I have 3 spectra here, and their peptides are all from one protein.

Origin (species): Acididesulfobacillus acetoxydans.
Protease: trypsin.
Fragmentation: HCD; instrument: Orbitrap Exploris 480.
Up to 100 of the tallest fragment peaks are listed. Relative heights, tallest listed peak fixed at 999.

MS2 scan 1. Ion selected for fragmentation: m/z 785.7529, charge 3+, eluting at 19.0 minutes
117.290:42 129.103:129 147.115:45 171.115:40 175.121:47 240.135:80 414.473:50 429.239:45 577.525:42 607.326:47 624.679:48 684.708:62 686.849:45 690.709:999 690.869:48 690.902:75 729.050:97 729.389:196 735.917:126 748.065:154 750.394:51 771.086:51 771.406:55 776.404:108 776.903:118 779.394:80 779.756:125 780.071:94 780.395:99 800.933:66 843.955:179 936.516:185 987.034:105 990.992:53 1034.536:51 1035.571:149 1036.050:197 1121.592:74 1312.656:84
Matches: {"IGDPTGKSETRKPMTPEELLR": "99%"}
Peak labels: 171.115 = b2, 175.121 = y1, 690.709 = y18^3+, 735.917 = y12^2+, 748.065 = y20^3+, 779.756 = precursor-H2O^3+, 843.955 = y14^2+, 936.516 = y16^2+, 987.034 = y17^2+, 1034.536 = b19^2+, 1035.571 = y18^2+, 1121.592 = y20^2+

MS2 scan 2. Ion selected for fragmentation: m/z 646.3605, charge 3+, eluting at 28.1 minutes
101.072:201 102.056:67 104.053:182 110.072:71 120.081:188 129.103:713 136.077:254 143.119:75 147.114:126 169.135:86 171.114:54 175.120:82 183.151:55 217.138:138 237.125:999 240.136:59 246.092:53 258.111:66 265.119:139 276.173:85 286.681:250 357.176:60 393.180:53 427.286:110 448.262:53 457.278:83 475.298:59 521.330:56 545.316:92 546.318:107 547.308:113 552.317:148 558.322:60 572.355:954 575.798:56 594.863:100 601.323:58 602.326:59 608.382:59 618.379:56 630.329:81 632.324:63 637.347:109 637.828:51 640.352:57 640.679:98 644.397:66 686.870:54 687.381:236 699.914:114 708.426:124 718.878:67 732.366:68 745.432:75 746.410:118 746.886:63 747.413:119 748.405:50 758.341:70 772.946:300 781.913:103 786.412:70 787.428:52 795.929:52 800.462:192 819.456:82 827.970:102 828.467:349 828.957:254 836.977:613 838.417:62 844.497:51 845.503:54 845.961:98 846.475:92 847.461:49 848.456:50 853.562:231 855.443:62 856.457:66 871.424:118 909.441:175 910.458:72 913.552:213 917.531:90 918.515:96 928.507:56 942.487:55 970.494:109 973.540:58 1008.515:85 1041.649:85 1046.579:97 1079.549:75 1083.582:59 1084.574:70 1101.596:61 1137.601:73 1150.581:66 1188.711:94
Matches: {"TYQEQVFKILDPAKTR": "99%"}
Peak labels: 101.072 = Imm-Q, 102.056 = Imm-E, 120.081 = Imm-F, 136.077 = Imm-Y, 175.120 = y1, 237.125 = a2, 258.111 = internal QE, 265.119 = b2, 276.173 = y2, 286.681 = y5^2+, 357.176 = internal EQV, 393.180 = b3, 457.278 = y8^2+, 475.298 = y4, 521.330 = y9^2+, 558.322 = y14^3+, 572.355 = y5, 594.863 = y10^2+, 640.352 = precursor-H2O^3+, 640.679 = precursor-NH3^3+, 644.397 = y11^2+, 687.381 = y6, 699.914 = y12-NH3^2+, 708.426 = y12^2+, 772.946 = y13^2+, 800.462 = y7, 827.970 = y14-H2O^2+, 828.467 = y14-NH3^2+, 836.977 = y14^2+, 913.552 = y8, 918.515 = y15^2+, 1041.649 = y9, 1137.601 = b9, 1188.711 = y10
Likely interfering peptide: IMEAVSIPVMAK [z=2] - 147.114 = y1, 448.262 = y4, 545.316 = y5, 745.432 = y7, 844.497 = y8

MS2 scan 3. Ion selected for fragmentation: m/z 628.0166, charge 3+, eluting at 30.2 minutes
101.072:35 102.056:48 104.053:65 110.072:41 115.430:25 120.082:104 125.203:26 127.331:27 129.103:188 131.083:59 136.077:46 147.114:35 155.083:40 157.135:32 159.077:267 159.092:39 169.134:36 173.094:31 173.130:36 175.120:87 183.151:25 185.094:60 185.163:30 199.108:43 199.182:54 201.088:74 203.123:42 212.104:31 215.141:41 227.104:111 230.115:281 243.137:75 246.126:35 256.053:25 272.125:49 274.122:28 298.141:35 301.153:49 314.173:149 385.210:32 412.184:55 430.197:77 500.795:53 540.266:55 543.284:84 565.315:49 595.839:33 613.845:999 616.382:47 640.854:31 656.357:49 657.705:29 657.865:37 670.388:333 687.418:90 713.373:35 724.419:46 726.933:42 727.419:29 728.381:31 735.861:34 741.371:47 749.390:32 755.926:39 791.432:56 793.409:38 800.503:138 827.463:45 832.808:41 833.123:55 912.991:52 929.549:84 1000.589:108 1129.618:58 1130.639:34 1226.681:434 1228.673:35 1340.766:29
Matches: {"TGAAEIIPEAELAAKLER": "99%"}
Peak labels: 102.056 = Imm-E, 131.083 = a2, 159.077 = b2, 173.094 = internal AE-CO, 175.120 = y1, 199.108 = internal PE-CO, 201.088 = internal AE, 212.104 = b3-H2O, 215.141 = internal EI-CO, 227.104 = internal PE, 230.115 = b3, 243.137 = internal EI, 272.125 = internal AAE, 298.141 = internal PEA, 301.153 = b4, 314.173 = internal AEI, 385.210 = internal AAEI, 412.184 = b5-H2O, 430.197 = b5, 500.795 = y9^2+, 540.266 = internal PEAEL, 543.284 = b6, 565.315 = y10^2+, 613.845 = y11^2+, 616.382 = y5, 670.388 = y12^2+, 687.418 = y6, 726.933 = y13^2+, 800.503 = y7, 929.549 = y8, 1000.589 = y9, 1129.618 = y10, 1226.681 = y11

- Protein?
  Tyrosine--tRNA ligase (tyrS, A0A8S0XV30).

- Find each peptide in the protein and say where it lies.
  TGAAEIIPEAELAAKLER (70-87), IGDPTGKSETRKPMTPEELLR (140-160), TYQEQVFKILDPAKTR (164-179).

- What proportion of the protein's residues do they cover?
  Residues covered: 55; residues in the protein: 463; coverage: 12%.